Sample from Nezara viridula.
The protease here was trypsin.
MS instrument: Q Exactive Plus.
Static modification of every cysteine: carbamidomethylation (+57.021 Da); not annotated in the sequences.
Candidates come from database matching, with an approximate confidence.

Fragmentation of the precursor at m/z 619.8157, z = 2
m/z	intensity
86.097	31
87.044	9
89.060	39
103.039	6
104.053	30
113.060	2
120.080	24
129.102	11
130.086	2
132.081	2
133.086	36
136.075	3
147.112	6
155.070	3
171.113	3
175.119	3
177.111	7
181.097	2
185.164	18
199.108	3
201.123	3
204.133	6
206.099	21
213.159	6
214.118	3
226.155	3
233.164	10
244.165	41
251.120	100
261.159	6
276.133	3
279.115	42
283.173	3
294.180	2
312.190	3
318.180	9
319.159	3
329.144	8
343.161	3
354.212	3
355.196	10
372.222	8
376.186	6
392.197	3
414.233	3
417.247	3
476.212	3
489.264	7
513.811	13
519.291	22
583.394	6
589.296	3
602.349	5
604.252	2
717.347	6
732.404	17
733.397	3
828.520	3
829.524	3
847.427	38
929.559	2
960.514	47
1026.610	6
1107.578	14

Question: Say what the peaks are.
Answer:
Imm-L/I 86.10
Imm-M 104.05
Imm-F 120.08
y1-H2O 129.10
y1-NH3 130.09
y1 147.11
internal NV 214.12
y2-H2O 226.16
internal FL-CO 233.16
y2 244.17
a2 251.12
internal FL 261.16
internal FQ 276.13
b2 279.12
internal DNV 329.14
internal LDN 343.16
y3-H2O 354.21
y3-NH3 355.20
y3 372.22
internal FLD 376.19
b3 392.20
internal DNVF 476.21
y4 519.29
y6 732.40
y7 847.43
y8 960.51
y9 1107.58

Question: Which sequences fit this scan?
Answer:
1. MFLDNVFQPK	confident

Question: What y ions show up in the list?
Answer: y1, y2, y3, y4, y6, y7, y8 and y9.

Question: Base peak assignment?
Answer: m/z: 251.120 | Ion: a2 | Description: the first 2 residues (MF), charge 1+, minus CO